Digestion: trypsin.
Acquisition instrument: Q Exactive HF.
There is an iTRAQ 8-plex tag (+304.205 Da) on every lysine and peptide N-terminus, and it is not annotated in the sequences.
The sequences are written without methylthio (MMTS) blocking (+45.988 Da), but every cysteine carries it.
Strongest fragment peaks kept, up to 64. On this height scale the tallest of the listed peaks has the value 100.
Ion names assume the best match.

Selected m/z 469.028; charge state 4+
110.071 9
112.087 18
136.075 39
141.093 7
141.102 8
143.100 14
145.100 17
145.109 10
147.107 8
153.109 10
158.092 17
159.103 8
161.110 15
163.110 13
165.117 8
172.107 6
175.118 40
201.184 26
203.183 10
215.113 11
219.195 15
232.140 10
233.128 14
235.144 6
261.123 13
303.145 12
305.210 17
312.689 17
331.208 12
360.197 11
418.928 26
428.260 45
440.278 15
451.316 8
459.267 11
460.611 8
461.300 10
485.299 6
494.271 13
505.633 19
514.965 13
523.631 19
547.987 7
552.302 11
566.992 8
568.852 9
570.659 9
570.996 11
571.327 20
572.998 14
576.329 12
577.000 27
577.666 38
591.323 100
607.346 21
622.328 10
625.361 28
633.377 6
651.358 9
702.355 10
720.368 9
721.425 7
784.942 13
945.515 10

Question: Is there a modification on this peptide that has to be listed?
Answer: No reportable modification.

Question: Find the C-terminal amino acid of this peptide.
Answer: Arginine, R.

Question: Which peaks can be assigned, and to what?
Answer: 175.118 [y1], 232.140 [y2], 331.208 [y3], 494.271 [y4], 591.323 [y5], 720.368 [y6], 625.361 [y8^2+], 312.689 [b2^2+], 721.425 [b3], 428.260 [b5^3+], 460.611 [b6^3+], 514.965 [b7^3+], 547.987 [b8^3+], 566.992 [b9^3+], 158.092 [y1-NH3], 215.113 [y2-NH3], 702.355 [y6-H2O], 607.346 [b2-NH3], 568.852 [b4-NH3^2+], 633.377 [b5-NH3^2+], 440.278 [a1], 233.128 [int. PY-CO], 261.123 [int. PY], 112.087 [R-NH3 immonium], 136.075 [Y immonium], 305.210 [whole tag]

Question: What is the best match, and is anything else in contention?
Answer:
- YRPKEPYVGR | 99%

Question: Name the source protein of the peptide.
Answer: Ferredoxin--NADP reductase, chloroplastic (CFC21_081415, A0A9R1I3B8), residues 81 to 90; it is shared, with other genes numbering 3.

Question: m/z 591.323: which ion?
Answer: Peak m/z 591.323 -> y5: the last 5 residues (PYVGR), charge 1+.

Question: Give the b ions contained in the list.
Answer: b2, b3, b5, b6, b7, b8 and b9.